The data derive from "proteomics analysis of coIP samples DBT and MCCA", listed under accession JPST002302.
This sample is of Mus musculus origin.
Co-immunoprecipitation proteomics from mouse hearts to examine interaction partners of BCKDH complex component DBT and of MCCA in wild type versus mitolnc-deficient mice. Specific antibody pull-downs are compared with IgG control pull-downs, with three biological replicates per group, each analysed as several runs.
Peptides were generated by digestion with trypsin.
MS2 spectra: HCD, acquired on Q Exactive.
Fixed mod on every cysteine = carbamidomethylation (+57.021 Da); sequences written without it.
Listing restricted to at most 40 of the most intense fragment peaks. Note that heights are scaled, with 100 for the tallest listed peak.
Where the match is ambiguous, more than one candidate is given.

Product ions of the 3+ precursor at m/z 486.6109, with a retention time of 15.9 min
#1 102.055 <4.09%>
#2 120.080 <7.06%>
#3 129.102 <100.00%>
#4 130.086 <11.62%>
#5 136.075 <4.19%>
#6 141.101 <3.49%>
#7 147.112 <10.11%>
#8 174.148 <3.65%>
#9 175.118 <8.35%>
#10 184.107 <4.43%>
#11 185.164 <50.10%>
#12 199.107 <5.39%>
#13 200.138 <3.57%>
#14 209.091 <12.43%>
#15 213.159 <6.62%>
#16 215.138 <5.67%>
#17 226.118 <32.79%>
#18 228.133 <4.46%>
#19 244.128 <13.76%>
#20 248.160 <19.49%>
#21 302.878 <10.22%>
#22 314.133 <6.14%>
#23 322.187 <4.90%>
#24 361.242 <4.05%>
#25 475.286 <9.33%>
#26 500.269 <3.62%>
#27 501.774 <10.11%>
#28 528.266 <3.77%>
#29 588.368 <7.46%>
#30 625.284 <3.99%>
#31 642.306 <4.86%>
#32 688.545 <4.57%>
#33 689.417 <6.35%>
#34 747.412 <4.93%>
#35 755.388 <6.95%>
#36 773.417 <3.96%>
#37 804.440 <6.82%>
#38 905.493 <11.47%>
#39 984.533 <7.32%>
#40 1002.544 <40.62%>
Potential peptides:
#1 VIDKPTDTLNITK, almost certain, 99%
Molecular formula: C64H112N16O22
Monoisotopic mass: 1456.8137 Da
Backbone bonds with an ion: 10 of 12
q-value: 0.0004
Taxon: Mus musculus
Precursor neutral mass: 1456.811 Da
Order taken from the database: V1-I2, D3-K4
Explained peaks: 147.112 y1, 248.160 y2, 361.242 y3, 475.286 y4, 588.368 y5, 689.417 y6, 804.440 y7, 905.493 y8, 1002.544 y9, 501.774 y9^2, 213.159 b2, 129.102 y1-H2O, 130.086 y1-NH3, 984.533 y9-H2O, 185.164 a2, 199.107 int(PT), 200.138 int(LN-CO), 215.138 int(TL), 228.133 int(LN), 244.128 int(DK), 314.133 int(PTD), 528.266 int(PTDTL), 642.306 int(PTDTLN)